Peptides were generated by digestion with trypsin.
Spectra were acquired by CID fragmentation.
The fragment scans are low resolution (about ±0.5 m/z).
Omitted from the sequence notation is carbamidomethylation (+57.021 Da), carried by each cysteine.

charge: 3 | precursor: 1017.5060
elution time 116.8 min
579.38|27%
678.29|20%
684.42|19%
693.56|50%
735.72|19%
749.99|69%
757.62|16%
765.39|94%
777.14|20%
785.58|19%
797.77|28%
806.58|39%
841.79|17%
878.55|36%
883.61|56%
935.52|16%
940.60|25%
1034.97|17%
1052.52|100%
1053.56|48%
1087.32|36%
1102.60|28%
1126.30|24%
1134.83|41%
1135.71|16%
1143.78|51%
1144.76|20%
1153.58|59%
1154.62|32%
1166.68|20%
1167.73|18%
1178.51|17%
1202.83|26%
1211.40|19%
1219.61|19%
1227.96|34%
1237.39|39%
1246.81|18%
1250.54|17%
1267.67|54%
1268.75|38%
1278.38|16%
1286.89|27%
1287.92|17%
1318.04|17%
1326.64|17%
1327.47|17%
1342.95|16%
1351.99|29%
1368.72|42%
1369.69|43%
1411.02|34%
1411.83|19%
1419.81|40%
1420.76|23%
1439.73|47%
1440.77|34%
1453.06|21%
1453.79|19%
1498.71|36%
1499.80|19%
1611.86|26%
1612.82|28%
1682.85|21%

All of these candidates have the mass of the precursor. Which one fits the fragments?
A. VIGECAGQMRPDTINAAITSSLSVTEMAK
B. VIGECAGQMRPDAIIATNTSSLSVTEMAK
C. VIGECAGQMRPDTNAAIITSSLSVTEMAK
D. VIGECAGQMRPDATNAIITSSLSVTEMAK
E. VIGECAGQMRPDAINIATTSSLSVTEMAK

(B)

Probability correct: 99%
Interpreted peaks:
* 579.38 = y5
* 678.29 = y6
* 693.56 = b13++
* 749.99 = b14++
* 765.39 = y7
* 777.14 = y15++
* 806.58 = b15++
* 841.79 = b16++
* 878.55 = y8
* 883.61 = b17-H2O++
* 940.60 = b18-H2O++
* 1034.97 = b20-NH3++ or b20-H2O++
* 1052.52 = y10
* 1053.56 = y10 13C
* 1087.32 = b21++
* 1102.60 = b10
* 1143.78 = b22++
* 1153.58 = y11
* 1154.62 = y11 13C
* 1211.40 = y23++
* 1246.81 = y24++
* 1250.54 = y12-NH3
* 1267.67 = y12
* 1268.75 = y12 13C
* 1278.38 = b25-H2O++
* 1326.64 = y25++
* 1351.99 = b26++
* 1368.72 = y13
* 1369.69 = y13 13C
* 1419.81 = y27++
* 1439.73 = y14
* 1440.77 = y14 13C
* 1453.06 = b28++
* 1498.71 = b14
* 1499.80 = b14 13C
* 1611.86 = b15
* 1612.82 = b15 13C
* 1682.85 = b16